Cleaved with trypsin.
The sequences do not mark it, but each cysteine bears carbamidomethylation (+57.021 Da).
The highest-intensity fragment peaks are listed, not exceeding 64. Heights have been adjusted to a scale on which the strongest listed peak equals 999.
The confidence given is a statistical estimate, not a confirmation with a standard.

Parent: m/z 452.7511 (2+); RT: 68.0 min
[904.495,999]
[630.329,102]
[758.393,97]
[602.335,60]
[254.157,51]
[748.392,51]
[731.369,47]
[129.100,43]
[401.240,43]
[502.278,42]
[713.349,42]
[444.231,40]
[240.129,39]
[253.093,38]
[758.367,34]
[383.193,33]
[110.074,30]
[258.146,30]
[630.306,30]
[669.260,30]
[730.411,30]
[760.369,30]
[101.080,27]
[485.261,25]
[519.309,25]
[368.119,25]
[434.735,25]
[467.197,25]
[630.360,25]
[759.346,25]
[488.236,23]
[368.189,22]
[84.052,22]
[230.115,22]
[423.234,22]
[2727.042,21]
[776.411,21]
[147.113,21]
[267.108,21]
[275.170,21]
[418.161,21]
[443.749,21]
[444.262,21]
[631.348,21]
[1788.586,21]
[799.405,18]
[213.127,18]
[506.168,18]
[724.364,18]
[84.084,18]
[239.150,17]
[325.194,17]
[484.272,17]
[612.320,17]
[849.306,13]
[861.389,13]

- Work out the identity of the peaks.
  147.113 is y1, 275.170 is y2, 748.392 is y6, 254.157 is b2, 502.278 is b4, 630.329 is b5, 758.393 is b6, 129.100 is y1-18, 258.146 is y2-17, 731.369 is y6-17, 484.272 is b4-18, 612.320 is b5-18, 602.335 is a5, 443.749 is precursor-18^2+, 444.231 is precursor-17^2+, 904.495 is precursor

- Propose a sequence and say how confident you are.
  RPFTQQK - 95%